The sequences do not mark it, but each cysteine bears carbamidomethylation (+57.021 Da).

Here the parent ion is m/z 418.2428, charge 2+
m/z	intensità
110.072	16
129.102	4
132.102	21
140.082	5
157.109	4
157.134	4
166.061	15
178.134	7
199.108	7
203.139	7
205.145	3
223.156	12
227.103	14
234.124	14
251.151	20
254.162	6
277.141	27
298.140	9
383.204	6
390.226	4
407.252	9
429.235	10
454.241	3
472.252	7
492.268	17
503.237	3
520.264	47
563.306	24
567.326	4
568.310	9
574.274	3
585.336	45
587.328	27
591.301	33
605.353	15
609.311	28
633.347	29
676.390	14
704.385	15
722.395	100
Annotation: [(132.102, "y1"), (203.139, "y2"), (429.235, "y4"), (585.336, "y5"), (722.395, "y6"), (251.151, "b2"), (407.252, "b3"), (633.347, "b5"), (704.385, "b6"), (567.326, "y5-H2O"), (568.310, "y5-NH3"), (390.226, "b3-NH3"), (223.156, "a2"), (605.353, "a5"), (676.390, "a6"), (199.108, "int PE-CO"), (227.103, "int PE"), (254.162, "int RP"), (298.140, "int PEA"), (383.204, "int RPE"), (454.241, "int RPEA"), (520.264, "int HRPE"), (110.072, "immonium H")]
Leading candidate: LHRPEAL
Match confidence: confident, 99%
Mods: none
Molecular formula: C37H62N12O10
Calculated monoisotopic mass: 834.4712 Da
Share of listed intensity explained: 65%
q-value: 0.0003
Observed mass: 834.471 Da

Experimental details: The sample analysed here came from Caenorhabditis elegans. Experimental condition: strain: syp-4::ha(ie29); gfp::cosa-1(meIs8); genotype: HA-tagged SYP-4, GFP-tagged COSA-1; material: meiotic nuclei from germline; time: young adult (48 hours after L1); medium: peptone-enriched nematode growth medium with E. coli OP50; treatment: bait: anti-HA antibody (SYP-4::HA); extract: anti-HA immunoprecipitation, in-gel digestion. The protease used was chymotrypsin.